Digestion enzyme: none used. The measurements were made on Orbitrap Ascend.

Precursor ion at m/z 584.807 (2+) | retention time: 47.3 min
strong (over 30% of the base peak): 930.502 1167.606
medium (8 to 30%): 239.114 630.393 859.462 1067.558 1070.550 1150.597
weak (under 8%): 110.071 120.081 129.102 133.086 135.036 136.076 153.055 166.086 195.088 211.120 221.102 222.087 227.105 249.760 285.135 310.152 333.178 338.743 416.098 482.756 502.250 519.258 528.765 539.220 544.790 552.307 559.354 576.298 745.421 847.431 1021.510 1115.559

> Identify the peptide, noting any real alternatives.
THANDASALRI - 99%

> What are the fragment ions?
559.354 y5, 630.393 y6, 745.421 y7, 859.462 y8, 930.502 y9, 1067.558 y10, 239.114 b2, 310.152 b3, 539.220 b5, 519.258 b10^2, 221.102 b2-H2O, 211.120 a2, 576.298 precursor-NH3^2, 110.071 immonium H